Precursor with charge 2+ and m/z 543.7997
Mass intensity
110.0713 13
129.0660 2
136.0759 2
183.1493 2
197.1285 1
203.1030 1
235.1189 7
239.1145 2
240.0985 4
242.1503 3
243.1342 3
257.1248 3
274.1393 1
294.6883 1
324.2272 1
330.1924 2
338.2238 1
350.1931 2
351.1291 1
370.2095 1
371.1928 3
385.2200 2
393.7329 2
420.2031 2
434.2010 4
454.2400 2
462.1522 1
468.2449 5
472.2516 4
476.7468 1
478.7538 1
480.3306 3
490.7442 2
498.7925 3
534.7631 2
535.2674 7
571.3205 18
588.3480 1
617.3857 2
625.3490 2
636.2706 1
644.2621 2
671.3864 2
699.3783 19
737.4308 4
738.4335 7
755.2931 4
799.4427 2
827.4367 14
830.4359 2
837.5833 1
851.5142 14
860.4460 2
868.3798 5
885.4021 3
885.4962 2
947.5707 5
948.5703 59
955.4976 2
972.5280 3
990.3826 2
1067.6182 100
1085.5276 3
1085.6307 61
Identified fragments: {"385.2200": "b3", "472.2516": "b4", "571.3205": "b5", "699.3783": "b6", "350.1931": "b6(2+)", "827.4367": "b7", "955.4976": "b8", "242.1503": "y2-H2O", "243.1342": "y2-NH3", "370.2095": "y3-H2O", "371.1928": "y3-NH3", "454.2400": "b4-H2O", "671.3864": "a6", "799.4427": "a7"}
Top candidate: REVSVQQQI (firm)
Calculated mass: 1085.5829 Da
Mass error: +1.8 ppm
Matched intensity: 17%
Observed mass: 1085.585 Da
Order taken from the database: R1-V3
Another precursor seems to contribute: HPLLRPPPSA/2 at m/z 542.82, with b2 235.1189, y3 274.1393, y5 468.2449, b5 617.3857, y7 737.4308, y9 947.5707

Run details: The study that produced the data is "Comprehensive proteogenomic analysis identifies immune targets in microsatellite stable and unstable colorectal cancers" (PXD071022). This one is from Homo sapiens. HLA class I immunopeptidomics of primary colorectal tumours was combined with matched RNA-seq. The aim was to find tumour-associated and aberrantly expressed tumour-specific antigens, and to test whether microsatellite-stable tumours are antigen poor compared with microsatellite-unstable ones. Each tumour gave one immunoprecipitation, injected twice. Recorded for this sample: material: primary tumor tissue (large intestine); clinical group: mucinous adenocarcinoma; extract: HLA class I peptides (W6/32 immunoprecipitation). Note that the peptides were measured with no protease digestion. Data acquired on Orbitrap Ascend.